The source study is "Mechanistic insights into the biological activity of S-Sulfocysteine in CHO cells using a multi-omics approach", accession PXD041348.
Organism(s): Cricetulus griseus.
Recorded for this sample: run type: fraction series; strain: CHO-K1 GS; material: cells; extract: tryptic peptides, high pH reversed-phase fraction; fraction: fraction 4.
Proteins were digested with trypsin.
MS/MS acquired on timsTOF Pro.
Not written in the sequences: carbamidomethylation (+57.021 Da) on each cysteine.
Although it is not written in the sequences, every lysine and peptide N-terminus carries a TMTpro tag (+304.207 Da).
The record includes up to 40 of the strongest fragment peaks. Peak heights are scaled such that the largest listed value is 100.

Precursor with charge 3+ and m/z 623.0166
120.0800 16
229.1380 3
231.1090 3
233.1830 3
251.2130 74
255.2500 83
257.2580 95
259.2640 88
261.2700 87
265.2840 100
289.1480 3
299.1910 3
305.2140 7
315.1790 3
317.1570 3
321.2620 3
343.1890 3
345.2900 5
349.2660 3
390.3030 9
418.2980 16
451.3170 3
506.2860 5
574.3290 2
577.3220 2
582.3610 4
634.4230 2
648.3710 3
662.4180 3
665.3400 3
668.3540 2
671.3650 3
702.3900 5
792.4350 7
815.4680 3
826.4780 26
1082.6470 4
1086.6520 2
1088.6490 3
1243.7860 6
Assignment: NSAASGLFIQAIQSR
Confidence: strong, 90%
Molecular formula: C75[13C]7H136N22[15N]2O25 | Monoisotopic mass: 1866.0284 Da | Mass error: -0.2 ppm | Bonds covered: 6 of 14 | Measured neutral mass: 1866.028 Da | Order not shown by the fragments: N1-S2, S5-F8, A11-R15
Annotated peaks: {"574.3290": "y5", "702.3900": "y6", "815.4680": "y7", "506.2860": "b2", "577.3220": "b3", "648.3710": "b4", "343.1890": "y6-NH3^2", "120.0800": "imm F", "305.2140": "cleaved tag"}